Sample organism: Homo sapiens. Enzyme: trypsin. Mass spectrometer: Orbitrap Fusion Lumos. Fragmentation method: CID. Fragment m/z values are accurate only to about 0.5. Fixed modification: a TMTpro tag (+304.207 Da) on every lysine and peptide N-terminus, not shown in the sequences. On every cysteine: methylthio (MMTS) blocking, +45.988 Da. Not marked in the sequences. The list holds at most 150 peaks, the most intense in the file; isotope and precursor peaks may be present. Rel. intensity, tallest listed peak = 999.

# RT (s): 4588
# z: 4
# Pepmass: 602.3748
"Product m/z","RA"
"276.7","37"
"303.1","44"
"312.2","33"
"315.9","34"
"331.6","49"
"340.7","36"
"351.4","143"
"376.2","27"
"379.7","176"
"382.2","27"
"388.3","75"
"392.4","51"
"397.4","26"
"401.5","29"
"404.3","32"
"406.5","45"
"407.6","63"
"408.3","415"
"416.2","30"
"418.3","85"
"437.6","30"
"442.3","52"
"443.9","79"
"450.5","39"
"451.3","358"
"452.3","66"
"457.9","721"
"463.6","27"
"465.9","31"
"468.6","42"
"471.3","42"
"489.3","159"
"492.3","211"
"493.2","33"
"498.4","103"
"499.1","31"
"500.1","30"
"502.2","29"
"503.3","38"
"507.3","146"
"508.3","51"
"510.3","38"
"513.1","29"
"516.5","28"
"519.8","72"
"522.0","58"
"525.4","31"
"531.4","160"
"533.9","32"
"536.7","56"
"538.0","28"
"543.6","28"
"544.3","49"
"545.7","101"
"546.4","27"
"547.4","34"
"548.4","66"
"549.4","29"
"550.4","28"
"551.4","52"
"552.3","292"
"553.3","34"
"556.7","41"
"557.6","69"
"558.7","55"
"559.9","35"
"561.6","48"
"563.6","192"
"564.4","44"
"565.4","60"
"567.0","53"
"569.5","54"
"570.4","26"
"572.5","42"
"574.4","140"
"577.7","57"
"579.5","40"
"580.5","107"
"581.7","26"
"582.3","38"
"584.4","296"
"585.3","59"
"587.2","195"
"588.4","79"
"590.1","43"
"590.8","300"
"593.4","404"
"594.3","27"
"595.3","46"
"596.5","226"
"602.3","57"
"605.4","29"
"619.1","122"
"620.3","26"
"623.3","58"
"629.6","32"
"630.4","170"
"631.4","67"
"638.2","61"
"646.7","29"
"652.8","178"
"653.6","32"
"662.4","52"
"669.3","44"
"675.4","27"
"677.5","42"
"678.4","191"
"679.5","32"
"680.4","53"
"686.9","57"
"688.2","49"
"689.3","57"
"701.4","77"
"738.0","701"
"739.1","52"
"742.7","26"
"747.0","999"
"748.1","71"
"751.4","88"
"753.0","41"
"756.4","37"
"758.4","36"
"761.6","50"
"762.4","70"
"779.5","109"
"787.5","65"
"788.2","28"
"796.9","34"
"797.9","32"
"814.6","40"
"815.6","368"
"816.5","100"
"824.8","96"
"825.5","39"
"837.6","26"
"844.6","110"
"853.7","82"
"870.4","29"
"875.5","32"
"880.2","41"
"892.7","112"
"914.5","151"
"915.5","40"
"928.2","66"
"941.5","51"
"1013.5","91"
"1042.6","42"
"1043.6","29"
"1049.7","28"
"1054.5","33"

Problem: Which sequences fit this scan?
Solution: LLVAGGVPLHPQSPLATK (0.99)

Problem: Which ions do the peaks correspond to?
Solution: 451.3 is y1 | 552.3 is y2 | 747.0 is y11(2+) | 498.4 is y11(3+) | 824.8 is y13(2+) | 853.7 is y14(2+) | 593.4 is y15(3+) | 418.3 is b1 | 531.4 is b2 | 630.4 is b3 | 351.4 is b4(2+) | 758.4 is b5 | 379.7 is b5(2+) | 815.6 is b6 | 408.3 is b6(2+) | 914.5 is b7 | 457.9 is b7(2+) | 892.7 is b15(2+) | 738.0 is y11-18(2+) | 844.6 is y14-18(2+) | 452.3 is y1 isotope | 553.3 is y2 isotope | 915.5 is b7 isotope

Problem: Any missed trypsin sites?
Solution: None.